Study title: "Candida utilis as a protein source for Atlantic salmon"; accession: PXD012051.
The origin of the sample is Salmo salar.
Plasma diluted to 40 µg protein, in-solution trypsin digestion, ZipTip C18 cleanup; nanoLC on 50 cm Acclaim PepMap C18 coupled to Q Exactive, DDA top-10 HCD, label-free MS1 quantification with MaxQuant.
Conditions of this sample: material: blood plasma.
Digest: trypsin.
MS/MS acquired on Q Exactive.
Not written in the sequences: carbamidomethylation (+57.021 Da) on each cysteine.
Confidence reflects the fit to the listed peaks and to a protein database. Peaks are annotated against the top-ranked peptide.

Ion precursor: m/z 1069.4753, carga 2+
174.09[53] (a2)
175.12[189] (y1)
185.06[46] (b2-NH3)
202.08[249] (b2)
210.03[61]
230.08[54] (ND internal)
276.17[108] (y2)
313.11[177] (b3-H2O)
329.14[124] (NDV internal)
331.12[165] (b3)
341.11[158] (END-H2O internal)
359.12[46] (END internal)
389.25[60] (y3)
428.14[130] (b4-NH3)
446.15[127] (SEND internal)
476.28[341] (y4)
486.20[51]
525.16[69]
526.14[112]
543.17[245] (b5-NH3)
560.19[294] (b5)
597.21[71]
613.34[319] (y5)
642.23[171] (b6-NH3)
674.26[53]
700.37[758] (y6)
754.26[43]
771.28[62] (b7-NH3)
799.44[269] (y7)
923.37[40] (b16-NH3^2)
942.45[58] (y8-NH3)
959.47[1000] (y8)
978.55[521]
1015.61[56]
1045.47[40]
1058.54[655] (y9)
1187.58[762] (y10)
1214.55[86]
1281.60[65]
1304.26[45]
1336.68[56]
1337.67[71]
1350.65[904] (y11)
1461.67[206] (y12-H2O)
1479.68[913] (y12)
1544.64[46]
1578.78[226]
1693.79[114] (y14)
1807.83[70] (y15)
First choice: NSENDVEYEVCVSHSLTR
Estimated probability: 0.99
Lower-ranked matches: none
PTMs: only the fixed ones
Elemental formula: C87H136N26O35S
Mass error: -1.0 ppm
Matched intensity: 84%
Backbone bonds with an ion: 16 of 17
Source protein: Complement C4 (LOC106573398, A0ABM3EVL7)
Organism: Salmo salar
Observed mass: 2136.936 Da
Order not fixed by the main ion series: N1-S2